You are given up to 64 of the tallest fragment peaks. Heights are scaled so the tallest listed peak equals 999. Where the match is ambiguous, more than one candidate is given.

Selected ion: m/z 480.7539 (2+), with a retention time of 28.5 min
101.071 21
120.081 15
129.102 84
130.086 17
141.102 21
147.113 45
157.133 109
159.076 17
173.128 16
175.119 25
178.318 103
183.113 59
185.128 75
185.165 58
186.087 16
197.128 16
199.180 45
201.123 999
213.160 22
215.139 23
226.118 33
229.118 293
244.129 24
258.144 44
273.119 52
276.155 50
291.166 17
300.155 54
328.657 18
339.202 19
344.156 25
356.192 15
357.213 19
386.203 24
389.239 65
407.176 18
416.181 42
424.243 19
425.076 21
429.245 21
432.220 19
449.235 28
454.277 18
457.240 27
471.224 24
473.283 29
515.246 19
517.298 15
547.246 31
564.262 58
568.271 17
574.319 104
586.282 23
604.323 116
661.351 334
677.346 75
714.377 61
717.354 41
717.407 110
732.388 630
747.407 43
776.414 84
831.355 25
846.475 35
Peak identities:
- 147.113: y1
- 276.155: y2
- 389.239: y3
- 517.298: y4
- 574.319: y5
- 661.351: y6
- 732.388: y7
- 229.118: b2
- 300.155: b3
- 129.102: y1-18
- 130.086: y1-17
- 258.144: y2-18
- 714.377: y7-18
- 201.123: a2
- 157.133: LA-28 internal
- 159.076: AS internal
- 185.128: LA internal
- 186.087: GQ internal
- 273.119: SGQ internal
- 344.156: ASGQ internal
- 386.203: SGQL internal
- 101.071: immonium Q
Sequence: DLASGQLEK (prob. 99%)
Modified residues: none | Molecular formula: C40H69N11O16 | Mass error: +0.9 ppm | Intensity explained: 68% | Backbone bonds with an ion: 7 of 8 | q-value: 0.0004 | Neutral mass: 959.493 Da

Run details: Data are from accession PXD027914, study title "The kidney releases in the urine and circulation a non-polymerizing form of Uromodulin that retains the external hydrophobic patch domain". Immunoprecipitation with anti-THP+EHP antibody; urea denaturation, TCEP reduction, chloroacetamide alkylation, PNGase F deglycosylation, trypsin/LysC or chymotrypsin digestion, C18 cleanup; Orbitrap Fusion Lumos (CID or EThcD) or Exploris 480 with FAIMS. The proteins underwent trypsin digestion. Precursor fragmentation: HCD.